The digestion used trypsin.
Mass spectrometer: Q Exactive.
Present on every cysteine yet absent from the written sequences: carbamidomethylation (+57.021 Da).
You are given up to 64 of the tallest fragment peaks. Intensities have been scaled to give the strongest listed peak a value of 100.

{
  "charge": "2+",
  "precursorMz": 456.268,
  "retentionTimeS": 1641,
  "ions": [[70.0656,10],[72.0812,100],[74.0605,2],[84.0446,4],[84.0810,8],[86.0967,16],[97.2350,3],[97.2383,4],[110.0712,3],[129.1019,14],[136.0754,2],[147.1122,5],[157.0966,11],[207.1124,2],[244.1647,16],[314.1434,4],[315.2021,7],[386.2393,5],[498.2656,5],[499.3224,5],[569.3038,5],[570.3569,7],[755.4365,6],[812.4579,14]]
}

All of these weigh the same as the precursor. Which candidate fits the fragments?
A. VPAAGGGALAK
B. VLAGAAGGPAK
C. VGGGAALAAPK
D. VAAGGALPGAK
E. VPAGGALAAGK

Answer: C, VGGGAALAAPK.

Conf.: secure
Ion assignments: 147.1122 y1, 244.1647 y2, 315.2021 y3, 386.2393 y4, 499.3224 y5, 570.3569 y6, 755.4365 y9, 812.4579 y10, 157.0966 b2, 129.1019 a2, 70.0656 P immonium, 72.0812 V immonium, 84.0810 K-NH3 immonium, 86.0967 L/I immonium